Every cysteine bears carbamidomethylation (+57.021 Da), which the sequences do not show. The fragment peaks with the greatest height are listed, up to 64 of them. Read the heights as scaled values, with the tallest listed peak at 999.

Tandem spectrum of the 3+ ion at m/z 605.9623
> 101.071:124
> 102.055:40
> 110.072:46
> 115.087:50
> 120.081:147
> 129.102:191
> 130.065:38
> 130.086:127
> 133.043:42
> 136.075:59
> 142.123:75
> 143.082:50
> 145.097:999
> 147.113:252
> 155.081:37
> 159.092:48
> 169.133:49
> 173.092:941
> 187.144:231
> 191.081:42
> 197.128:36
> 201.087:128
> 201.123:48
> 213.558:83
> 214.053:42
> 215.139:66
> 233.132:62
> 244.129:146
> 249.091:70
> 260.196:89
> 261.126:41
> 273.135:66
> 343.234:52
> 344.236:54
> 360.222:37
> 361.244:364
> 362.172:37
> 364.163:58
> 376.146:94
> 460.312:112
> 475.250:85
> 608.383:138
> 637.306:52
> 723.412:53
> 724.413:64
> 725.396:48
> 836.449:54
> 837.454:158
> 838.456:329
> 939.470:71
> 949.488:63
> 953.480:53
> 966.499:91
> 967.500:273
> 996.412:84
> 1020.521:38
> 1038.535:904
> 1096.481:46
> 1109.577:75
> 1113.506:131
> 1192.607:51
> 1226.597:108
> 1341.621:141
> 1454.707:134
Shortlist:
1. LTM(ox)LDLCNNHIDNVK, probability 99%
Mods: oxidation on M3 | Chemical formula: C75H126N22O26S2 | Bonds covered: 10 of 14 | Measured neutral mass: 1814.865 Da | Order taken from the database: L1-T2, H10-I11, N13-V14
What each peak is: H immonium = 110.072 | y1-H2O = 129.102 | y1-NH3 = 130.086 | C(cam) immonium = 133.043 | y1 = 147.113 | a2 = 187.144 | b2-H2O = 197.128 | b2 = 215.139 | y3 = 360.222 | b3 = 362.172 | b4 = 475.250 | y6 = 725.396 | y8 = 953.480 | y9-NH3 = 1096.481 | y9 = 1113.506 | y10 = 1226.597 | b11 = 1341.621 | y12 = 1454.707

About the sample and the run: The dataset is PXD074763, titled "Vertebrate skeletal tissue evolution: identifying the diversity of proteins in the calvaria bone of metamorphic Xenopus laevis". Sample species: Xenopus laevis. Conditions of this sample: material: calvaria bone (frontoparietal); time: stage NF60 (metamorphic tadpole). Cleavage enzyme: trypsin. Acquisition was done on Q Exactive HF-X. Peaks come from MaxQuant's processed lists, in which most multiply charged fragments are given as 1+.